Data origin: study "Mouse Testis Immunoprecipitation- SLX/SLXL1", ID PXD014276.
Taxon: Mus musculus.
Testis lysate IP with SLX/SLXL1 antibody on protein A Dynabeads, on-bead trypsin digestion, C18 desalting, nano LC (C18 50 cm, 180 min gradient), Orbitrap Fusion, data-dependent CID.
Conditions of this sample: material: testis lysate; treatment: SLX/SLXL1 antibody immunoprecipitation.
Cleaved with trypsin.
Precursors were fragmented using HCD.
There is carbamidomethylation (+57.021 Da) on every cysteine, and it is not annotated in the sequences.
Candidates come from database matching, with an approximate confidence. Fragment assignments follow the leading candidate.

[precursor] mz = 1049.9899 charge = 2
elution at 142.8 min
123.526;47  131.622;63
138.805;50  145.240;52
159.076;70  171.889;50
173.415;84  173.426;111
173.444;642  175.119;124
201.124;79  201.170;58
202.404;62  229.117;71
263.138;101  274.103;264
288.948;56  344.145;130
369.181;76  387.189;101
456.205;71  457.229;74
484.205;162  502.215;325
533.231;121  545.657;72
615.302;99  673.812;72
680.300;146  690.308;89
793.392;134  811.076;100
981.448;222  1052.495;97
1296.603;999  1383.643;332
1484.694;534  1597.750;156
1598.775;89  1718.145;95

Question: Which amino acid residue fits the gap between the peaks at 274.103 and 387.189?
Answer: A gap of 113.086 fits leucine or isoleucine (L/I), residue mass 113.084.

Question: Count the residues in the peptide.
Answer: Length: 20 residues.

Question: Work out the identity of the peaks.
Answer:
175.119 → y1 +R
533.231 → y5
680.300 → y6 +F
793.392 → y7 +L
981.448 → y9 +GM
1052.495 → y10 +A
1296.603 → y12 +PF
1383.643 → y13 +S
1484.694 → y14 +T
1597.750 → y15 +I
159.076 → b2 +SA
274.103 → b3 +D
387.189 → b4 +L
502.215 → b5 +D
615.302 → b6 +I
369.181 → b4-H2O
484.205 → b5-H2O
201.124 → internal DL-CO
229.117 → internal DL
344.145 → internal DLD
457.229 → internal DLDI

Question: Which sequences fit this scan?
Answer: SADLDITSPFAGMLFGGEDR
Conf.: secure

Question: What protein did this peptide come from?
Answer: Centrosome and spindle pole associated protein 1 (Cspp1, B2RX88), residues 340 to 359.

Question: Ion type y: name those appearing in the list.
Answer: y1, y5, y6, y7, y9, y10, y12, y13, y14 and y15.

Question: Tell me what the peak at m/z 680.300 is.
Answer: The peak at m/z 680.300 comes from y6, that is, the last 6 residues (FGGEDR), charge 1+.

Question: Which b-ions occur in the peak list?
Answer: b2, b3, b4, b5 and b6.